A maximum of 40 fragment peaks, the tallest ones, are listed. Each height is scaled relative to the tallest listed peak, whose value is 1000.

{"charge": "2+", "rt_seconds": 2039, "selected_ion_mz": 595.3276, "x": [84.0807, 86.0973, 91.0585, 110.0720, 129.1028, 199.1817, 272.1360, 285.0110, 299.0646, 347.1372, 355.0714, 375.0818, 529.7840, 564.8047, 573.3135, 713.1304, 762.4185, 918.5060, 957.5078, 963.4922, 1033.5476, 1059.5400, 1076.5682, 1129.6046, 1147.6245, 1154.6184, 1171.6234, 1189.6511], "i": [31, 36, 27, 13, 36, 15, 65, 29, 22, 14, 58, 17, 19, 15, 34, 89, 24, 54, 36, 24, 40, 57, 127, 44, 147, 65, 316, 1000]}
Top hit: RDRPFERTI, 90%
Chemical formula: C51H84N18O15; Error: +3.6 ppm; Bond coverage: 5 of 8; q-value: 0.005; From protein: Syntenin-1 (SDCBP, O00560); Residues whose order the peaks leave open: P4-R7
Peak annotations: {"86.0973": "immonium L/I", "272.1360": "b2", "529.7840": "b8^2", "762.4185": "y6", "957.5078": "b7", "1033.5476": "y8", "1189.6511": "prec"}

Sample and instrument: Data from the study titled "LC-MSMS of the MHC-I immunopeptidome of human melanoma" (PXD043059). Taxonomy: Homo sapiens. Proteolytic digestion was not part of the sample preparation. The instrument in this experiment was orbitrap.